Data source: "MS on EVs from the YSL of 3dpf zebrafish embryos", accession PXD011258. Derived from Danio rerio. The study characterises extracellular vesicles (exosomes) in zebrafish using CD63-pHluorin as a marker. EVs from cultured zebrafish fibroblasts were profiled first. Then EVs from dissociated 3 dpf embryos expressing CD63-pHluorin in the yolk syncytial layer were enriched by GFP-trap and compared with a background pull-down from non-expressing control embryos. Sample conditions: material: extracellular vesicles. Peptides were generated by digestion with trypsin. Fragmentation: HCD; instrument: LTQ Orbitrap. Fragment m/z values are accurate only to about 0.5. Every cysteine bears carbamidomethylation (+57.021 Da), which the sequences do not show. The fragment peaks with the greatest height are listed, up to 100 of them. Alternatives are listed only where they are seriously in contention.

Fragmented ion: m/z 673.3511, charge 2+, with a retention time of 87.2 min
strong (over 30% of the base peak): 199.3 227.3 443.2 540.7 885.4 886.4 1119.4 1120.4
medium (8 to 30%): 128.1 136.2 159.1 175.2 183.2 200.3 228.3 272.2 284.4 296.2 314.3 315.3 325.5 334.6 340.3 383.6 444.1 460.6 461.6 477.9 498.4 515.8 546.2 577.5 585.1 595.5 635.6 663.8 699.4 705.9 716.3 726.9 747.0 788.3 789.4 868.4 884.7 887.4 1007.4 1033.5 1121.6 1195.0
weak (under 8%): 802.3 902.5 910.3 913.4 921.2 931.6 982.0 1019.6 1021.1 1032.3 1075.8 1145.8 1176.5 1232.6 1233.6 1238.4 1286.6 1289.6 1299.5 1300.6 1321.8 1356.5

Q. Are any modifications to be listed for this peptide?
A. No modification to report.

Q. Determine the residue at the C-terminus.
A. R, arginine.

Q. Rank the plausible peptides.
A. LLSFPLENCPR
Est. probability: 99%

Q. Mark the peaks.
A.
885.4	y7
199.3	a2
443.2	y7²⁺ or b4-H2O
227.3	b2
1119.4	y9
296.2	b3-H2O
314.3	b3
546.2	y4
461.6	b4
175.2	y1
272.2	y2
788.3	y6
1232.6	y10
1233.6	y10 isotope

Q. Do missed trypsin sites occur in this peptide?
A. No site was missed.

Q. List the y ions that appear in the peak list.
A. y1, y2, y4, y6, y7, y9 and y10.

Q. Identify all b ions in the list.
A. b2, b3 and b4.

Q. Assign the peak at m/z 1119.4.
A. The peak at m/z 1119.4 is assigned to y9, which represents the last 9 residues (SFPLENCPR), charge 1+.